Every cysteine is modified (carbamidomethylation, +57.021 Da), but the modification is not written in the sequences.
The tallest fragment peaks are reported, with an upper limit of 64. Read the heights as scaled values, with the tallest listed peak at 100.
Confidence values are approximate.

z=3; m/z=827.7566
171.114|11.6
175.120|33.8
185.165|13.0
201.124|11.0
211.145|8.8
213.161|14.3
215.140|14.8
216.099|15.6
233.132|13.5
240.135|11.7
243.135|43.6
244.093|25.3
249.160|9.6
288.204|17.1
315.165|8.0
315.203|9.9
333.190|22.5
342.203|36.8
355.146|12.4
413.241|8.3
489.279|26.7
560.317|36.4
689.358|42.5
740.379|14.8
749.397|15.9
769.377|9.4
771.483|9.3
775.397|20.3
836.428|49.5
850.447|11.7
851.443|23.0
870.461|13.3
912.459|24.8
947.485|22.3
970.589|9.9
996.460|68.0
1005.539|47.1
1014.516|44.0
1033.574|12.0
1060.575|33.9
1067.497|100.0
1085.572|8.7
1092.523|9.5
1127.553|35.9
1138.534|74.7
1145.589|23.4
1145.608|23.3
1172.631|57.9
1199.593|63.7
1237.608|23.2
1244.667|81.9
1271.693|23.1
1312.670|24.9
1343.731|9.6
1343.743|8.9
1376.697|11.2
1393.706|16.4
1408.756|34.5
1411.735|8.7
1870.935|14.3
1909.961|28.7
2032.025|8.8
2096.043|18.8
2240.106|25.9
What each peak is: 175.12 = y1+; 333.19 = y3+; 489.28 = y5+; 560.32 = y6+; 689.36 = y7+; 836.43 = y8+; 996.46 = y9+; 1067.50 = y10+; 1138.53 = y11+; 1237.61 = y12+; 201.12 = b2+; 1005.54 = b10+; 1244.67 = b13+; 1343.73 = b14+; 240.14 = PAA internal; 315.17 = GVGT internal
ID: VTALHPGITDPAAVAACFEAGVGTR (prob. 0.99)
PTMs: only the fixed ones | Elemental formula: C108H173N31O34S | Error: -0.1 ppm | Matched intensity: 40% | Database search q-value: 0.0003 | Residues the ladder does not order: V1-T2, A3-D10, P11-A13, G21-V22, G23-T24

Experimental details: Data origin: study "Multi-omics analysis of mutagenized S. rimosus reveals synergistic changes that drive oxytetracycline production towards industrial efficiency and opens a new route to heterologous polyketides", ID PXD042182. Sample source (organism): Streptomyces rimosus subsp. rimosus. Sample details: material: cells. Proteolysis was carried out with trypsin. Spectra were acquired on Q Exactive HF. Fragment m/z values are singly charged equivalents where a charge could be assigned, and as recorded otherwise.